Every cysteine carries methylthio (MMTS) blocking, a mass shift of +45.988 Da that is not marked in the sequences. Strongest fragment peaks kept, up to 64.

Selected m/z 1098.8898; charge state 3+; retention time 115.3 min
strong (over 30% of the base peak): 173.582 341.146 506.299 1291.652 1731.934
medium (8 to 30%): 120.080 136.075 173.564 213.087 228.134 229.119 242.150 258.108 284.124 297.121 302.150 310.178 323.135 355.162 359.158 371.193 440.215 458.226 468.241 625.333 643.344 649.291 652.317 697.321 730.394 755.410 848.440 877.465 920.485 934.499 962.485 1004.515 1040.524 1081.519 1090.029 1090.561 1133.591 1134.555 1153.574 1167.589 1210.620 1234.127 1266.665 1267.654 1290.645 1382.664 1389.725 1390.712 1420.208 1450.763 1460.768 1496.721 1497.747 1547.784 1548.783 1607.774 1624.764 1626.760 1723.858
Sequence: ETQVQELMGLVETLVQNN(deam)GGLYFSHPVYK, 0.85
Modifications: deamidation on N18; Theoretical neutral mass: 3293.6278 Da; Error: +6.0 ppm; Share of listed intensity explained: 39%; Backbone bonds with an ion: 15 of 28; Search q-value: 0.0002; Protein: GTPase, IMAP family member 7 (Gimap7, Q8R379); Residues: 177-205; Protein's organism: Mus musculus; Order not shown by the fragments: E1-Q3, Q5-E6, M8-L14, G20-L21, S24-H25, P26-V27, Y28-K29
Peak labels: 341.146 is b3-H2O; 506.299 is y4; 1290.645 is y23++; 1267.654 is y11; 877.465 is y7; 359.158 is b3; 440.215 is b4-H2O; 1040.524 is y8; 120.080 is imm. F; 1382.664 is y12; 697.321 is b6-H2O; 136.075 is imm. Y; 1723.858 is y15; 1624.764 is y14; 730.394 is y6; 310.178 is y2; 1496.721 is y13; 1607.774 is y14-NH3; 625.333 is y11-H2O++; 1210.620 is y10; 213.087 is b2-H2O; 228.134 is internal-GGL; 1234.127 is y22++; 458.226 is b4; 371.193 is internal-QEL

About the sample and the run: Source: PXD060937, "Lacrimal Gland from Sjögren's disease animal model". The material is from Mus musculus. Sample conditions: material: lacrimal gland; strain: NOR/LtJ (NOD-derived); health: Sjögren's disease model (dry eye); time: 38 weeks of age; extract: urea lysate, S-Trap tryptic digest. Proteolysis: trypsin. Fragment spectra were generated by HCD and measured on Orbitrap Fusion ETD.